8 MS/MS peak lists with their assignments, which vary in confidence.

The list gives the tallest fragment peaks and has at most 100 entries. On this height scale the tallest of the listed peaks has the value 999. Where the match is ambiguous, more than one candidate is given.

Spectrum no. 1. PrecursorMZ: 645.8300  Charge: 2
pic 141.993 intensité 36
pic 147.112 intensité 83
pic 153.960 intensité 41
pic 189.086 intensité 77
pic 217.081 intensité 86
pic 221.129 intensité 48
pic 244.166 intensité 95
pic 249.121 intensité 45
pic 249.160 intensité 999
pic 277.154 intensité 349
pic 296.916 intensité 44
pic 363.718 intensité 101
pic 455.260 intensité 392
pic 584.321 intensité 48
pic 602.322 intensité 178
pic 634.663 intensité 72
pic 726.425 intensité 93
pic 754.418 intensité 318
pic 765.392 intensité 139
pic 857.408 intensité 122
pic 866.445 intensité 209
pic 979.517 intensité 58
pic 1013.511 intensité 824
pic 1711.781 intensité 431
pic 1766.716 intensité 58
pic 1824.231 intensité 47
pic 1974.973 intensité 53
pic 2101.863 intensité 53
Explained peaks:
147.112  y1 +K
244.166  y2 +P
455.260  y4 +PN
602.322  y5 +F
765.392  y6 +Y
866.445  y7 +T
1013.511  y8 +F
277.154  b2 +YI
249.160  a2
221.129  int FT-CO
249.121  int FT
ID: YIFTYFPNPK at M+1
How sure: high
Runners-up: none close
Modifications: none | Calculated monoisotopic mass: 1288.6492 Da | Protein's organism: Caenorhabditis elegans | Measured neutral mass: 1289.645 Da (M+1 peak) | Residues the ladder does not order: Y1-I2, P7-N8

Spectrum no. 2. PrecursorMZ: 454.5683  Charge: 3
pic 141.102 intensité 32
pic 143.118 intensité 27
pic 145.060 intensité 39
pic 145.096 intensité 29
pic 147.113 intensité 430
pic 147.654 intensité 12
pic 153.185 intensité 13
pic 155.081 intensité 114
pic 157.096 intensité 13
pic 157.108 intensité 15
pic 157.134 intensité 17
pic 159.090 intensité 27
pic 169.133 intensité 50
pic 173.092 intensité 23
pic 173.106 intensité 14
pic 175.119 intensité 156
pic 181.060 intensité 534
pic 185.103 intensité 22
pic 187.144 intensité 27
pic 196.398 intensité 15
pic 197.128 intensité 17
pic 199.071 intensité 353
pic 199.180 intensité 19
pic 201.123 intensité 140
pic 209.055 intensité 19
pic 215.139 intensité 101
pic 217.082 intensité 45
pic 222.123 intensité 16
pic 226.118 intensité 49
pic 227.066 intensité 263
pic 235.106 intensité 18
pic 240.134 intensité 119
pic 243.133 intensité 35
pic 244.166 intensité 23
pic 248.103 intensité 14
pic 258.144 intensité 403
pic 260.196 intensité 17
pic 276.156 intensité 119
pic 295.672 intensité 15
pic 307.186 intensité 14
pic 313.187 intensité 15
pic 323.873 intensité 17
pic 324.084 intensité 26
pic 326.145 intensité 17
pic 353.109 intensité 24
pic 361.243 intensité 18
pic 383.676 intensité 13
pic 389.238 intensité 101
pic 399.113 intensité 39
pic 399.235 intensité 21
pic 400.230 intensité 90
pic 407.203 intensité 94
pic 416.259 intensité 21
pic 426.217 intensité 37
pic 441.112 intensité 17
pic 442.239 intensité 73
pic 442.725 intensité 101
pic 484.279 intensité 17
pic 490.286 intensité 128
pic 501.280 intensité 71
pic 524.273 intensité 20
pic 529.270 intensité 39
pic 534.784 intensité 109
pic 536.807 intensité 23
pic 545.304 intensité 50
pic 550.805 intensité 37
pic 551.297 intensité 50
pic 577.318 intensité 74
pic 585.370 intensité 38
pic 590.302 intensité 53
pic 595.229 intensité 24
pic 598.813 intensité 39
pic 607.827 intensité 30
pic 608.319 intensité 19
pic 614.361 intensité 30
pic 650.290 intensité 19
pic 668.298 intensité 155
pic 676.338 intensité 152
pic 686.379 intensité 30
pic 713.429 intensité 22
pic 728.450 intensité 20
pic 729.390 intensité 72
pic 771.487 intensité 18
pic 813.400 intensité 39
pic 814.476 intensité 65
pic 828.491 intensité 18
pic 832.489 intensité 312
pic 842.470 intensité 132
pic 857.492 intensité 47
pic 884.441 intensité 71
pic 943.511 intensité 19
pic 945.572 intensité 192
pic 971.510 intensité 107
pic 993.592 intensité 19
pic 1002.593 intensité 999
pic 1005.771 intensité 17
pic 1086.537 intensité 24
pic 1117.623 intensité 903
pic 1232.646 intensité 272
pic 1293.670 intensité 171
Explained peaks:
147.113  y1 +K
276.156  y2 +E
389.238  y3 +L
490.286  y4 +T
577.318  y5 +S
832.489  y7 +RV
945.572  y8 +I
1002.593  y9 +G
1117.623  y10 +N[Deamidated]
1232.646  y11 +D
1086.537  b10
258.144  y2-H2O
814.476  y7-H2O
550.805  y10-NH3++
607.827  y11-H2O++
608.319  y11-NH3++
227.066  b2-H2O
399.113  b4-H2O
668.298  b6-H2O
217.082  a2
187.144  int TL-CO
197.128  int TL-H2O
215.139  int TL
243.133  int LE
442.239  int N[Deamidated]GIR
ID: EDN[Deamidated]GIRVSTLEK
How sure: very high
Runners-up: none close
Modifications: deamidation on N3 | Calculated monoisotopic mass: 1360.6834 Da | Precursor error: -0.3 ppm | Protein's organism: Caenorhabditis elegans | Measured neutral mass: 1360.683 Da | Residues the ladder does not order: R6-V7

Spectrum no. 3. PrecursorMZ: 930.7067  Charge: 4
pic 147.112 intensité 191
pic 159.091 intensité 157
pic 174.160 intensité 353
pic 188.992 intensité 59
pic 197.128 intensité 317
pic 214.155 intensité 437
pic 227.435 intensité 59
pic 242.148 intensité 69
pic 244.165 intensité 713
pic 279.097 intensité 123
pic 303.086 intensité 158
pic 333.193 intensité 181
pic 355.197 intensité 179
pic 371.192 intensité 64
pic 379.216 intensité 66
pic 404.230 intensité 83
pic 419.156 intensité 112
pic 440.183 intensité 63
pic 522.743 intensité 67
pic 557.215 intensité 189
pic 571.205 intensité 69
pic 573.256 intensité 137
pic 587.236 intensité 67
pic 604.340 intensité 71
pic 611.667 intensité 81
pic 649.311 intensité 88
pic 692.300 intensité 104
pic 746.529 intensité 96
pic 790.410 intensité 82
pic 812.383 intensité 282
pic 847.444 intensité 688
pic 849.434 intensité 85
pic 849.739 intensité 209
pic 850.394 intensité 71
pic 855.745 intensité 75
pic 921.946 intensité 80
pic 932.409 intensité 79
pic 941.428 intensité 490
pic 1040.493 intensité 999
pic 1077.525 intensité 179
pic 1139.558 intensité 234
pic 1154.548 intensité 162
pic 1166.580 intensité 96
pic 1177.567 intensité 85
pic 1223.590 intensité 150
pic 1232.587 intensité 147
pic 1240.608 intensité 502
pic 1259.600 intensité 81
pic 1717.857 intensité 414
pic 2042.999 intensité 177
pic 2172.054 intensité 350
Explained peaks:
147.112  y1 +K
244.165  y2 +P
649.311  y5 +EFE
812.383  y6 +Y
941.428  y7 +E
1040.493  y8 +V
1139.558  y9 +V
1240.608  y10 +T
242.148  b2 +QI
371.192  b3 +E
355.197  y3-H2O
1223.590  y10-NH3
522.743  b9-H2O++
1259.600  b11-NH3
2042.999  b18-H2O
2172.054  b19-NH3
214.155  a2
440.183  int YEF
ID: QIEQAPEHETLLEASRLDQYQTVVEYEFEPK
How sure: high
Runners-up: none close
Modifications: none | Calculated monoisotopic mass: 3718.8003 Da | Precursor error: -0.7 ppm | Protein's organism: Caenorhabditis elegans | Measured neutral mass: 3718.798 Da | Residues the ladder does not order: Q1-I2, Q4-Q21, E27-E29

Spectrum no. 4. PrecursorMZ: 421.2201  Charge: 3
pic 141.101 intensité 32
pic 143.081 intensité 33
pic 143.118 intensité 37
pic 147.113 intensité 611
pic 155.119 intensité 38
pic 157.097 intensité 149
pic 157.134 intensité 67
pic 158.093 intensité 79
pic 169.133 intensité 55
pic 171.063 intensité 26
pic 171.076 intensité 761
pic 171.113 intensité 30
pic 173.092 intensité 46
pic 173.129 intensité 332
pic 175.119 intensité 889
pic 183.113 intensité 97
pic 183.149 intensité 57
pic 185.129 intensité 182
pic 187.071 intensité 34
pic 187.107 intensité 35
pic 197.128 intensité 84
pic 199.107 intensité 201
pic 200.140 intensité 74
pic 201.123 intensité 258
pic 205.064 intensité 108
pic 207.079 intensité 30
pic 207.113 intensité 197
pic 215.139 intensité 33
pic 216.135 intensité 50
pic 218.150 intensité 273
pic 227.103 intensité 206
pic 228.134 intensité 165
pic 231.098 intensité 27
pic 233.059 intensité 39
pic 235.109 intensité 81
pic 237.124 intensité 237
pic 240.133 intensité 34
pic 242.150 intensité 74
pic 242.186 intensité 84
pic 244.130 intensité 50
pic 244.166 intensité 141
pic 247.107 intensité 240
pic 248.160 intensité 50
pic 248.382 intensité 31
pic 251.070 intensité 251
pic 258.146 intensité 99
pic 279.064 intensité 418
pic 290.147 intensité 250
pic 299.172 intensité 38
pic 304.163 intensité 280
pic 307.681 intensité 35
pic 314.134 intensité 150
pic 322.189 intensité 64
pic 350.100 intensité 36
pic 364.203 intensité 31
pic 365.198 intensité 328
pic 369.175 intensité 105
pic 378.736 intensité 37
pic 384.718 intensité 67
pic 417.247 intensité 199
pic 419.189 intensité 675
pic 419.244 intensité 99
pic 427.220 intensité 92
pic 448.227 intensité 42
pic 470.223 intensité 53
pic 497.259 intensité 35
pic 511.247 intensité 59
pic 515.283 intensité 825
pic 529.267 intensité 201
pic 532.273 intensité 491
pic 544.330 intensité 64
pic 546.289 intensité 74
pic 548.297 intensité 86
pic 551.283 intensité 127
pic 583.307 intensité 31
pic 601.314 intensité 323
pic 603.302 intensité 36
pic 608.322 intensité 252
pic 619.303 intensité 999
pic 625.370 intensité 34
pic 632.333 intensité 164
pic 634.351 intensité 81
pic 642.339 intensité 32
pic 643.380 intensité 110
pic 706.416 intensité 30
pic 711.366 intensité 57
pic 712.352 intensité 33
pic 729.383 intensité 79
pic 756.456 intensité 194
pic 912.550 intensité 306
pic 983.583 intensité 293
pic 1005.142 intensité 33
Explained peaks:
175.119  y1 +R
290.147  y2 +D
419.189  y3 +E
532.273  y4 +L
619.303  y5 +S
216.135  b2 +SK
157.097  b3++ +P
529.267  b5 +ES
642.339  b6 +L
729.383  b7 +S
365.198  b7++
158.093  y1-NH3
199.107  b2-NH3
511.247  b5-H2O
711.366  b7-H2O
712.352  b7-NH3
314.134  int PES
427.220  int PESL
ID: SKPESLSLEDR at M+1
How sure: very high
Runners-up: none close
Modifications: none | Calculated monoisotopic mass: 1259.6357 Da | Protein's organism: Caenorhabditis elegans | Measured neutral mass: 1260.638 Da (M+1 peak) | Residues the ladder does not order: S1-K2, E4-S5

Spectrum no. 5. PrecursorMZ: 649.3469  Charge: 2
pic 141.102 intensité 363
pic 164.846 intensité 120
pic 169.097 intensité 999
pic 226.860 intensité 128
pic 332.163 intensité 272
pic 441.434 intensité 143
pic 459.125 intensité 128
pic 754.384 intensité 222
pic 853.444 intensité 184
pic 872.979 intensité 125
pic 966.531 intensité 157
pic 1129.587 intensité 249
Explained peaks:
754.384  y6
853.444  y7 +V
966.531  y8 +I
1129.587  y9 +Y
169.097  b2 +PA
332.163  b3 +Y
141.102  a2
ID: PAYIVFSELMK
How sure: high
Runners-up: none close
Modifications: none | Calculated monoisotopic mass: 1296.6788 Da | Precursor error: +0.3 ppm | Protein's organism: Caenorhabditis elegans | Measured neutral mass: 1296.679 Da | Residues the ladder does not order: P1-A2, F6-K11

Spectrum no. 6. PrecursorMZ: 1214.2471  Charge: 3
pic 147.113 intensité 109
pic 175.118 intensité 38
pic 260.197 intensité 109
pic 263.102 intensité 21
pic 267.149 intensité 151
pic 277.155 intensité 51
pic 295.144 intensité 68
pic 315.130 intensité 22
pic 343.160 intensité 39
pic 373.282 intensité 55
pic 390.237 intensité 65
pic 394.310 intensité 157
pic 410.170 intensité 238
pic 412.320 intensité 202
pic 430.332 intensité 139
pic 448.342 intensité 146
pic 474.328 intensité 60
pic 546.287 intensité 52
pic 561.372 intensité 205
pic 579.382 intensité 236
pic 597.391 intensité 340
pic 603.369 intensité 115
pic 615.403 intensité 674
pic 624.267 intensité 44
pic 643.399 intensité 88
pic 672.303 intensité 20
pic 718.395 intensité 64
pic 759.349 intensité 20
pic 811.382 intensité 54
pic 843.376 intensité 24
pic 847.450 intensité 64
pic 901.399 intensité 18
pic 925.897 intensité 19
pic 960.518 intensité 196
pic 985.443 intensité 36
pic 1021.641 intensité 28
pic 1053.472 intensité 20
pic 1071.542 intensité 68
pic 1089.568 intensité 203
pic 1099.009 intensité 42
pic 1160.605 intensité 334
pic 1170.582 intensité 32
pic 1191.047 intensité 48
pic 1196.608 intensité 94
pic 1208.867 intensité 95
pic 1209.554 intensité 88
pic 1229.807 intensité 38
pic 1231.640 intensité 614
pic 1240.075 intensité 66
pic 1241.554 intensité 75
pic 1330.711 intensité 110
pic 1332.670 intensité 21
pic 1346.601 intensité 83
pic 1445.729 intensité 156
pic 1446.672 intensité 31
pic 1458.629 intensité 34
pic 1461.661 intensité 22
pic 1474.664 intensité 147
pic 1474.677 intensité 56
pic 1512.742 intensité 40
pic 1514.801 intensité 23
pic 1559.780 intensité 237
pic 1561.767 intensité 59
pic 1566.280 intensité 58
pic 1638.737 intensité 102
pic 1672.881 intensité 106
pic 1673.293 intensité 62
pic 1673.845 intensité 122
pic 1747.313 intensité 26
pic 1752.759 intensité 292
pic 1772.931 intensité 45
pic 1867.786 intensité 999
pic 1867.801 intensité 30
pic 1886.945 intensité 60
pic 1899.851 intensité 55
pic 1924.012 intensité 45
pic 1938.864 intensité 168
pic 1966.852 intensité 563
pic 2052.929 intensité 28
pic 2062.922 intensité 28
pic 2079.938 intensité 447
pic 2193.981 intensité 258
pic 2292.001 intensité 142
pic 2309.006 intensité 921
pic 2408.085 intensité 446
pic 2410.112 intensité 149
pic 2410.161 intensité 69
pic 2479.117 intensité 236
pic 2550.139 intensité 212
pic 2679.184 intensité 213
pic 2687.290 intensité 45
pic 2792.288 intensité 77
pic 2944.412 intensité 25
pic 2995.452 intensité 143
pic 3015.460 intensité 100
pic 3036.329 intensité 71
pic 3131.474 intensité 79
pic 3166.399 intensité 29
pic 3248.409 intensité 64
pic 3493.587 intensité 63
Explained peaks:
147.113  y1 +K
260.197  y2 +L
373.282  y3 +L
474.328  y4 +T
603.369  y5 +E
718.395  y6 +D
847.450  y7 +E
960.518  y8 +L
1089.568  y9 +E
1160.605  y10 +A
1231.640  y11 +A
1330.711  y12 +V
1445.729  y13 +D
1559.780  y14 +N
1672.881  y15 +L
1886.945  y17 +DV
2687.290  y23
2944.412  y25 +EQ
3015.460  y26 +A
295.144  b2 +FF
410.170  b3 +D
624.267  b5 +VD
1209.554  b10
1346.601  b11 +H
1474.677  b12 +Q
1752.759  b14 +YD
1867.786  b15 +D
1966.852  b16 +V
2079.938  b17 +L
2193.981  b18 +N
2309.006  b19 +D
2408.085  b20 +V
2479.117  b21 +A
1240.075  b21++
2550.139  b22 +A
2679.184  b23 +E
2792.288  b24 +L
3036.329  b26 +ED
1071.542  y9-H2O
2062.922  b17-NH3
2292.001  b19-NH3
3248.409  b28-H2O
267.149  a2
1446.672  a12
1938.864  a16
263.102  int FD
343.160  int LND
ID: FFDVDAEQTRHQYDDVLNDVAAELEDETLLK at M+2
How sure: very high
Runners-up: none close
Modifications: none | Calculated monoisotopic mass: 3637.7060 Da | Protein's organism: Caenorhabditis elegans | Measured neutral mass: 3639.719 Da (M+2 peak) | Residues the ladder does not order: V4-D5, E7-Q8, T9-R10, Y13-D14

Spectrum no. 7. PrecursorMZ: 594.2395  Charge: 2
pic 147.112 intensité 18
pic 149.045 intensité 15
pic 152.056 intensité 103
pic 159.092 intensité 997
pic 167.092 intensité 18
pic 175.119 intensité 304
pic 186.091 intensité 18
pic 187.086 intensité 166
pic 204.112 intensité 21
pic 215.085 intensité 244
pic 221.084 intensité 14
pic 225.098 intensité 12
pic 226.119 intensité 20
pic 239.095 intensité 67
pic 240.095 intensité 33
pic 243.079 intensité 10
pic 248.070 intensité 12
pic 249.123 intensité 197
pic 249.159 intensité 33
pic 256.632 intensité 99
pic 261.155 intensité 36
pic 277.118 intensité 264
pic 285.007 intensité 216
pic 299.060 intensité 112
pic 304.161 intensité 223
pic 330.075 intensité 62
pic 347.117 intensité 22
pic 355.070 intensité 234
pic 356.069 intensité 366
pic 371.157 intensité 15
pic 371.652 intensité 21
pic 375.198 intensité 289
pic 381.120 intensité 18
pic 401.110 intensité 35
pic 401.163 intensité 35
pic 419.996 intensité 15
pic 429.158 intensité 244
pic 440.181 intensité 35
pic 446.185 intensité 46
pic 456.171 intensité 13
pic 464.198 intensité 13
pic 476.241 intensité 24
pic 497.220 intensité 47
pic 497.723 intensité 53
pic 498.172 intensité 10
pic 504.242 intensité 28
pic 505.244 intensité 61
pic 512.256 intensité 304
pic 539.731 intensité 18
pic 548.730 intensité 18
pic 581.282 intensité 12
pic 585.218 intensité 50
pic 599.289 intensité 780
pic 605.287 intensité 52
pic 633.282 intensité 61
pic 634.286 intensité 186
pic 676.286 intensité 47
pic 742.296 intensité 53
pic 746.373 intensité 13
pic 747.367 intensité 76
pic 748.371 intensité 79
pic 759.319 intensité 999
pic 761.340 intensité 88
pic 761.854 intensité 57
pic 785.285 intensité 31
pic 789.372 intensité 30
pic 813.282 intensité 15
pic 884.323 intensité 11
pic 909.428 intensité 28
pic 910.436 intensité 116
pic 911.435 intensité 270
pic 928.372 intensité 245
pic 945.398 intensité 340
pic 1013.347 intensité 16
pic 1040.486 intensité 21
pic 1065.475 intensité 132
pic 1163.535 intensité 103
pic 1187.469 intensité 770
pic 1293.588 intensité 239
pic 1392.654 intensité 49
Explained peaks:
175.119  y1 +R
304.161  y2 +E
375.198  y3 +A
512.256  y4 +H
256.632  y4++
599.289  y5 +S
759.319  y6 +C[Carbamidomethyl]
945.398  y7 +W
243.079  b2 +C[Pyro-carbamidomethyl]V
429.158  b3 +W
813.282  b6 +C[Carbamidomethyl]SH
884.323  b7 +A
581.282  y5-H2O
742.296  y6-NH3
371.157  y6-H2O++
371.652  y6-NH3++
928.372  y7-NH3
464.198  y7-H2O++
215.085  a2
401.163  a3
785.285  a6
1187.469  parent
225.098  int SH
248.070  int C[Carbamidomethyl]S
347.117  int WC[Carbamidomethyl]
446.185  int VWC[Carbamidomethyl]
159.092  immonium W
ID: C[Pyro-carbamidomethyl]VWC[Carbamidomethyl]SHAER
How sure: moderate
Runners-up: none close
Measured neutral mass: 1186.464 Da

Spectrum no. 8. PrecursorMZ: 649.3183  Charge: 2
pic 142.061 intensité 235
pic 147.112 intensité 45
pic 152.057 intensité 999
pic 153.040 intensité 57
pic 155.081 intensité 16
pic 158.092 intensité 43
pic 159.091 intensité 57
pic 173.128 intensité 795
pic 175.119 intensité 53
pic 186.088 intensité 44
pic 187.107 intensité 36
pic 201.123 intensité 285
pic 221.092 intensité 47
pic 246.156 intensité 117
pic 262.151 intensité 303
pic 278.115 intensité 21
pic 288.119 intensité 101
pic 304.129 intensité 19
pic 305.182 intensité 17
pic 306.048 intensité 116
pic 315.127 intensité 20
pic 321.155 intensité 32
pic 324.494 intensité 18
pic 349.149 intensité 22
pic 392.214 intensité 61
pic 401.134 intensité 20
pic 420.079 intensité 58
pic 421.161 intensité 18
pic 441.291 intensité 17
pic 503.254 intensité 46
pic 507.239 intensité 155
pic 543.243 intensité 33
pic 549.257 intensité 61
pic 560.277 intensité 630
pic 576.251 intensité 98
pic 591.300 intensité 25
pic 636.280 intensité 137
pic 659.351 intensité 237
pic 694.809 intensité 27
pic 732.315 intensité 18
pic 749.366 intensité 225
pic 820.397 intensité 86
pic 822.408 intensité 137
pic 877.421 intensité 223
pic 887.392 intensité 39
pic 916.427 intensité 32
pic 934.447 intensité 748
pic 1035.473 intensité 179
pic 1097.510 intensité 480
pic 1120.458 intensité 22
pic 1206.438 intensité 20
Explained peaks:
147.112  y1 +K
305.182  y3 +SA
392.214  y4 +S
507.239  y5 +D
636.280  y6 +E
749.366  y7 +L
820.397  y8 +A
877.421  y9 +G
934.447  y10 +G
1097.510  y11 +Y
201.123  b2 +SL
549.257  b6
916.427  y10-H2O
173.128  a2
186.088  int GGA
221.092  int YG
278.115  int YGG
349.149  int YGGA
ID: SLYGGALEDSSAK
How sure: very high
Runners-up: none close
Modifications: none | Calculated monoisotopic mass: 1296.6198 Da | Precursor error: +1.8 ppm | Protein's organism: Caenorhabditis elegans | Measured neutral mass: 1296.622 Da | Residues the ladder does not order: S1-L2, S11-A12

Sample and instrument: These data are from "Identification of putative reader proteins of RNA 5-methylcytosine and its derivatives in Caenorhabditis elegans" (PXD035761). The specimen is from Caenorhabditis elegans. Digestion of the proteins employed trypsin. MS instrument: Q Exactive. Processing: isotope clusters collapsed and converted to charge 1; other peaks left as measured.